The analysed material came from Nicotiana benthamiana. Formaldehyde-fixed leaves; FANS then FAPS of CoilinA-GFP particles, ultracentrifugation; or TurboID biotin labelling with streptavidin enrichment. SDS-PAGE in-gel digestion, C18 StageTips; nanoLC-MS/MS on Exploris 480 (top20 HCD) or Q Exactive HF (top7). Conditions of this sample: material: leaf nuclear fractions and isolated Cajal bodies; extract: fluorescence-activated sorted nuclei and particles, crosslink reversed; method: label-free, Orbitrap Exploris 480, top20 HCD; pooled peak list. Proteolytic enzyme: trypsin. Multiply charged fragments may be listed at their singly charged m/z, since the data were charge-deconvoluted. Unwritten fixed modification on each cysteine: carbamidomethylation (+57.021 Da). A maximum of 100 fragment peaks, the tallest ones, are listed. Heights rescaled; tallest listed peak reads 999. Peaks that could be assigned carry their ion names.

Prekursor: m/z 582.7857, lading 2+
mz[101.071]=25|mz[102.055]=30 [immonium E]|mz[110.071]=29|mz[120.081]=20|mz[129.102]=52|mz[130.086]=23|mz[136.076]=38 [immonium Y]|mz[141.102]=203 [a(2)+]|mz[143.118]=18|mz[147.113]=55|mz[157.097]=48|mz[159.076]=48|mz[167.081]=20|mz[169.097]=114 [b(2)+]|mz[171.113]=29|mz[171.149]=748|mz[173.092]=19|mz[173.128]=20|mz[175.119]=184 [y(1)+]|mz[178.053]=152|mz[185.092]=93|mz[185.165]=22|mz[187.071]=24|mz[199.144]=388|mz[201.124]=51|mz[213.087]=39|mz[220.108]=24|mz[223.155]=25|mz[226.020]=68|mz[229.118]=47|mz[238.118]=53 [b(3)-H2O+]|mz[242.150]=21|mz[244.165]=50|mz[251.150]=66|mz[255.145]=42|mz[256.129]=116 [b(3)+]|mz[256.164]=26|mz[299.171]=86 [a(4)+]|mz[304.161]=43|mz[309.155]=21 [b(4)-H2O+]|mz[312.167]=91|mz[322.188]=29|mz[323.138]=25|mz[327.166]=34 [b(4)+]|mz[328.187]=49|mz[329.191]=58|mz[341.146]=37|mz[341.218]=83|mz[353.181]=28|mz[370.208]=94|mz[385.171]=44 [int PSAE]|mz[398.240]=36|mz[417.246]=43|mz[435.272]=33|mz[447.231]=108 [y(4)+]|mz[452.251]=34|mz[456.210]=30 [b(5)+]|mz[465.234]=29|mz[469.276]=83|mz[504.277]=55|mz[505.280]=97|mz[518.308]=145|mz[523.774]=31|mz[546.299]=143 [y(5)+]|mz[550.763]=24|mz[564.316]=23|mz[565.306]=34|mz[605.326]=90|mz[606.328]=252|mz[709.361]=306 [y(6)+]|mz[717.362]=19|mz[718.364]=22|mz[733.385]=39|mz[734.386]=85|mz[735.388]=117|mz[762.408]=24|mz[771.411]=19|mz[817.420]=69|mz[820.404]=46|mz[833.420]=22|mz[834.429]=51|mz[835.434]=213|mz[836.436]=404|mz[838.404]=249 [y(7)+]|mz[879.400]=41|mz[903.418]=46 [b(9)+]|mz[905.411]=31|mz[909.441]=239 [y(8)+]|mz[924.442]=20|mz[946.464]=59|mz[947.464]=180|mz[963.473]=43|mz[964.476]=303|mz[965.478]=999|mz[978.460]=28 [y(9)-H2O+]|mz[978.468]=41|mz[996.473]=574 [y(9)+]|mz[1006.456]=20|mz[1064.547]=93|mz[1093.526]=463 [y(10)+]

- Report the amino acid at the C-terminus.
  R (arginine).

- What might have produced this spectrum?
  1. APSAEYVNASR | 0.99